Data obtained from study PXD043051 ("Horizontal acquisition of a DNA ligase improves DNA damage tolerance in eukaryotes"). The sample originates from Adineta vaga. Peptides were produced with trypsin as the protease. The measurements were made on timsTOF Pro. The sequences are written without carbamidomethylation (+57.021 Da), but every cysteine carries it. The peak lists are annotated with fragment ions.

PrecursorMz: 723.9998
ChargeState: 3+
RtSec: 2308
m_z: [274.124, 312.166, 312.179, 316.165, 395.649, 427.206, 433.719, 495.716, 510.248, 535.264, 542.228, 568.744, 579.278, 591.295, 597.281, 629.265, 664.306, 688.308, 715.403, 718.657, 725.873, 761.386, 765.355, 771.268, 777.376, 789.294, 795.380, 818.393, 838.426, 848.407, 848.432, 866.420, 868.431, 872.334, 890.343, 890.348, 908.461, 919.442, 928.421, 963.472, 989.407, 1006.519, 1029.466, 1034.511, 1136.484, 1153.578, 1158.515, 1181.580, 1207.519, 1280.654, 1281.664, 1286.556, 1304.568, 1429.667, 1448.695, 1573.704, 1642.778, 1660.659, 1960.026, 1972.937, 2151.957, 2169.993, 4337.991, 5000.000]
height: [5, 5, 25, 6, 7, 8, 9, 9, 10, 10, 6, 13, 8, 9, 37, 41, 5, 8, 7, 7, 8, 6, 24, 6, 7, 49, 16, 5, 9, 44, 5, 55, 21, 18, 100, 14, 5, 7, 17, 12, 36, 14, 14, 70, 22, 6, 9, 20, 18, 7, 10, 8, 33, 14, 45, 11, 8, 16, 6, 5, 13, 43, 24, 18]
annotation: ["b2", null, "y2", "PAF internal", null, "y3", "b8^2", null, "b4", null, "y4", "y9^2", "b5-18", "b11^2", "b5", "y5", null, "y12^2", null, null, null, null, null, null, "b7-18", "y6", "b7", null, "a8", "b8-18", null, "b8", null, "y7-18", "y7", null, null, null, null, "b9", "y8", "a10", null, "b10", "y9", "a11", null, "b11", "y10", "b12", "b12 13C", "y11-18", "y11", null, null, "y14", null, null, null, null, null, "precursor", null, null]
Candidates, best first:
1) CIVHSPTAPAFVTCSDDHR (99%)
Calculated monoisotopic mass: 2168.9732 Da
Explained intensity: 70%
Backbone bonds with an ion: 14 of 18
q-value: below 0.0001
Observed mass: 2168.978 Da